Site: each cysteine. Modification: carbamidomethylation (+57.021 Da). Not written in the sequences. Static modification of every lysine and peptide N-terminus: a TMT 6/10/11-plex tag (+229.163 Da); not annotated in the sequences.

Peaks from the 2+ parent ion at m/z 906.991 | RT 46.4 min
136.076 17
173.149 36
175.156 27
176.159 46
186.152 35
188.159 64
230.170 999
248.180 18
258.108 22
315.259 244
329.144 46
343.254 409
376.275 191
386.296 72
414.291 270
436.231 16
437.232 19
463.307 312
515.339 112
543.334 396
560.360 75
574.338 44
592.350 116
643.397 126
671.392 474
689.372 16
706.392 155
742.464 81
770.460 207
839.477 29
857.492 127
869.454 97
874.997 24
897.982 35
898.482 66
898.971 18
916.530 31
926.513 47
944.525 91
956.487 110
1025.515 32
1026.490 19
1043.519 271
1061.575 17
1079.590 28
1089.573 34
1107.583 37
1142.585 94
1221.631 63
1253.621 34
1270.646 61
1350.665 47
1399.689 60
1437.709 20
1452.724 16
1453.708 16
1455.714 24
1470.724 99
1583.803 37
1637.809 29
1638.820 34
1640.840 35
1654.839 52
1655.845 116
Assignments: 376.275 (y1 +K), 463.307 (y2 +S), 592.350 (y3 +E), 706.392 (y4 +N), 869.454 (y5 +Y), 956.487 (y6 +S), 1043.519 (y7 +S), 1142.585 (y8 +V), 1270.646 (y9 +Q), 1399.689 (y10 +E), 1470.724 (y11 +A), 343.254 (b1 +L), 414.291 (b2 +A), 543.334 (b3 +E), 671.392 (b4 +Q), 770.460 (b5 +V), 857.492 (b6 +S), 944.525 (b7 +S), 1107.583 (b8 +Y), 1221.631 (b9 +N), 1350.665 (b10 +E), 1437.709 (b11 +S), 574.338 (y3-H2O), 689.372 (y4-NH3), 1025.515 (y7-H2O), 1026.490 (y7-NH3), 1253.621 (y9-NH3), 1452.724 (y11-H2O), 1453.708 (y11-NH3), 839.477 (b6-H2O), 926.513 (b7-H2O), 1089.573 (b8-H2O), 315.259 (a1), 386.296 (a2), 515.339 (a3), 643.397 (a4), 742.464 (a5), 916.530 (a7), 1079.590 (a8), 897.982 (precursor-H2O++), 898.482 (precursor-NH3++), 258.108 (int(EQ)), 329.144 (int(AEQ)), 136.076 (immonium Y), 230.170 (intact tag)
Best hit: LAEQVSSYNESK - 0.99
Mods: only the fixed ones; Elemental formula: C73[13C]8H131N17[15N]2O27; Monoisotopic mass: 1811.9671 Da; Intensity explained: 89%; Backbone bonds with an ion: 11 of 11; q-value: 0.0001; Order not shown by the fragments: none

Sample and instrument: Species listed for the study: Homo sapiens and Mus musculus. Sample details: method: TMT isobaric labelling, high pH reversed-phase fractionation, nanoLC-MS/MS DDA; fraction: fraction 11. Proteolytic enzyme: trypsin. Fragmentation = HCD.